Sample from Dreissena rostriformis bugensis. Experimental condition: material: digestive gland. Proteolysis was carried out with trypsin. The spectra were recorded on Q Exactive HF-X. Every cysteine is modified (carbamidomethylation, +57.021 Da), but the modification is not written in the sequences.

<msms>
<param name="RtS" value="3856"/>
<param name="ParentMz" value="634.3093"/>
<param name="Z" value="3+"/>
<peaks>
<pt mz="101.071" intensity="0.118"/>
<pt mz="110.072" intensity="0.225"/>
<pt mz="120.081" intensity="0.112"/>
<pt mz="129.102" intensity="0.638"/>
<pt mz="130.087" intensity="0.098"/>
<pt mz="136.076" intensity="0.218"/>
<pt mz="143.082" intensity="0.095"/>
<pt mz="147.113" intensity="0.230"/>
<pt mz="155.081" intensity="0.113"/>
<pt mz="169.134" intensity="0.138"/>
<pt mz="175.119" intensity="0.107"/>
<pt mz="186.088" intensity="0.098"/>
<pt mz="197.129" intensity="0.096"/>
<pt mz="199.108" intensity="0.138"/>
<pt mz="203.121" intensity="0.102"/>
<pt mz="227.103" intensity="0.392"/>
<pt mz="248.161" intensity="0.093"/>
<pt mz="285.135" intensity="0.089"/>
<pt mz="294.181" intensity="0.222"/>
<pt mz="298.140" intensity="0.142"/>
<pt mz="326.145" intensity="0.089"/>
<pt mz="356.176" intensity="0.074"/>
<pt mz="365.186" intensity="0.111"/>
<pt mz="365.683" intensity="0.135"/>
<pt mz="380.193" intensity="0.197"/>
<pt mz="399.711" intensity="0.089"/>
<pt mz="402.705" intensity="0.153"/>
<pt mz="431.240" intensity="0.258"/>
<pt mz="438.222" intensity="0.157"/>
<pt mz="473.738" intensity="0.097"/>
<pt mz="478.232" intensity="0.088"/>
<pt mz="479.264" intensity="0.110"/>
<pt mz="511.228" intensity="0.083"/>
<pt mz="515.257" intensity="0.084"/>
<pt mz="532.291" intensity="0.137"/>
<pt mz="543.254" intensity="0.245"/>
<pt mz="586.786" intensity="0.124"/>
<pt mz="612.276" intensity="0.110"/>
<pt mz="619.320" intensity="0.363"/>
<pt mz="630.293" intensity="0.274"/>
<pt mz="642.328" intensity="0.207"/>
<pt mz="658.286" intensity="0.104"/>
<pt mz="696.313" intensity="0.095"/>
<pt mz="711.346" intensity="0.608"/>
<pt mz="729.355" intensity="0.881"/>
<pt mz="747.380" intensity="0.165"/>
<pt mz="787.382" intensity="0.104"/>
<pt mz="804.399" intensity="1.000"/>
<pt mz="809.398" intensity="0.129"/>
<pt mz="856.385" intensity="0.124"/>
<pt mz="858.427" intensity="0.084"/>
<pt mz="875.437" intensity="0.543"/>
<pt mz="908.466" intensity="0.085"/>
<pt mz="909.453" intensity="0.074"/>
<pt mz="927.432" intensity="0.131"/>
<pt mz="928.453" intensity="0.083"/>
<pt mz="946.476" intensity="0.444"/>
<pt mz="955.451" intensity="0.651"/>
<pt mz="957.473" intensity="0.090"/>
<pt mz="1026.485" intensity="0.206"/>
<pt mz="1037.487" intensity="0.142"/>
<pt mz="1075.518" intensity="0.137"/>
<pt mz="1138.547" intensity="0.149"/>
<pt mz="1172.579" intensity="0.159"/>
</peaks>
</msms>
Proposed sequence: VPGPGAYSPEAAGQSTHFK
Assignment confidence: near certain, 98%
Modifications: none; Formula: C85H125N23O27; Precursor error: -2.9 ppm; Intensity explained: 83%; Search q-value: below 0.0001; Source protein: Outer dense fiber protein 3 (DPMN_052261, A0A9D4CL53); Residues: 96-114; Residues whose order the peaks leave open: V1-P2, G3-A6
Peak annotations: 101.071 Q immonium | 110.072 H immonium | 120.081 F immonium | 129.102 y1-H2O | 130.087 y1-NH3 | 136.076 Y immonium | 143.082 int. AA | 147.113 y1 | 155.081 int. PG | 169.134 a2 | 186.088 int. GQ | 197.129 b2 | 199.108 int. PE-CO | 227.103 int. PE | 285.135 int. HF | 294.181 y2 | 298.140 int. PEA | 326.145 int. STH | 365.186 y6-H2O^2+ | 365.683 y6-NH3^2+ | 380.193 int. PGPGA | 402.705 y7^2+ | 431.240 y3 | 438.222 y8^2+ | 473.738 y9^2+ | 479.264 b6 | 515.257 y4-NH3 | 532.291 y4 | 543.254 int. PGPGAY | 586.786 y11^2+ | 619.320 y5 | 642.328 b7 | 711.346 b8-H2O | 729.355 b8 | 747.380 y6 | 787.382 y7-NH3 | 804.399 y7 | 875.437 y8 | 928.453 y9-H2O | 946.476 y9 | 955.451 b10 | 1026.485 b11 | 1075.518 y10 | 1172.579 y11